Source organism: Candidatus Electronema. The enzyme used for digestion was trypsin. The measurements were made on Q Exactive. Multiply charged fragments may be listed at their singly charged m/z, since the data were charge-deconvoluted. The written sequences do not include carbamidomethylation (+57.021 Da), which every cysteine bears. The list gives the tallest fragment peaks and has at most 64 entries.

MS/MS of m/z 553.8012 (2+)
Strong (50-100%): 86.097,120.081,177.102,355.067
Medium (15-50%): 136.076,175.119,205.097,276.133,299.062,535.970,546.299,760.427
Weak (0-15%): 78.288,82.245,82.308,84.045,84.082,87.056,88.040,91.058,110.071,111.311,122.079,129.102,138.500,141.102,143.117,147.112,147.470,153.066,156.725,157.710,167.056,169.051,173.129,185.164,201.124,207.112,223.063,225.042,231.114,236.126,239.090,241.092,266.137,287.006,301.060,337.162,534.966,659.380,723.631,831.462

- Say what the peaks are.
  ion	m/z
y1	175.12
y5	546.30
y6	659.38
y7	760.43
y8	831.46
b2	205.10
b3	276.13
a2	177.10
internal SL-CO	173.13
internal SL	201.12
imm. L/I	86.10
imm. N	87.06
imm. F	120.08

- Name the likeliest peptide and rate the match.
  GFAATIGNSLR (confidence 99%)

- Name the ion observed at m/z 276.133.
  m/z 276.133 is b3: the first 3 residues (GFA), charge 1+.